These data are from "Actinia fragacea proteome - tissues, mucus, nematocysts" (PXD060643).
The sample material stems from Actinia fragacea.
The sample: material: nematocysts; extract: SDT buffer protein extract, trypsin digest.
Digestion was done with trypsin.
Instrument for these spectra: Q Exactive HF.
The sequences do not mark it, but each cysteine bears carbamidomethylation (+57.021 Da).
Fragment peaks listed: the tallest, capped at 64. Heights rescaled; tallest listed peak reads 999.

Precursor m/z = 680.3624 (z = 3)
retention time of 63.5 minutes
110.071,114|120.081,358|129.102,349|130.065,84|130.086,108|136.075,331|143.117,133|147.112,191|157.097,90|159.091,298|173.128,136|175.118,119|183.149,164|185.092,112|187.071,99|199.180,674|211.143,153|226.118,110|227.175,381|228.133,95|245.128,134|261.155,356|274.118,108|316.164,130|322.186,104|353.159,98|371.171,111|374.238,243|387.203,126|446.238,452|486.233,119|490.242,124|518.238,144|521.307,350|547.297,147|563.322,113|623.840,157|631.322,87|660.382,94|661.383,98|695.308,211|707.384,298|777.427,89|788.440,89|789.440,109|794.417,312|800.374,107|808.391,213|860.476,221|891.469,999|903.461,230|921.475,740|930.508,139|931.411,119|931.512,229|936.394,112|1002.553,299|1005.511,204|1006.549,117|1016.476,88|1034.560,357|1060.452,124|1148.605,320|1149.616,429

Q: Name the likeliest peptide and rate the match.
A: IIIAHDNSGLNPSWFLNK
How sure: near certain

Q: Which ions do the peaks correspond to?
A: 110.071 [immonium H] | 120.081 [immonium F] | 129.102 [y1-H2O] | 130.086 [y1-NH3] | 147.112 [y1] | 157.097 [internal PS-CO] | 159.091 [immonium W] | 185.092 [internal PS] | 199.180 [a2] | 227.175 [b2] | 228.133 [internal LN] | 261.155 [y2] | 274.118 [internal SW] | 353.159 [internal PSW-H2O] | 371.171 [internal PSW] | 374.238 [y3] | 446.238 [y7^2] | 518.238 [internal PSWF] | 521.307 [y4] | 631.322 [internal PSWFL] | 707.384 [y5] | 777.427 [b7] | 794.417 [y6] | 891.469 [y7] | 903.461 [b9-H2O] | 921.475 [b9] | 1005.511 [y8] | 1034.560 [b10] | 1148.605 [b11] | 1149.616 [b11 13C]
Probably co-isolated: LPFAAAQIGPAFR, 2+, precursor 679.88. Ions: 175.118 [y1] | 211.143 [b2] | 322.186 [y2] | 547.297 [y5] | 660.382 [y6] | 788.440 [y7] | 930.508 [y9]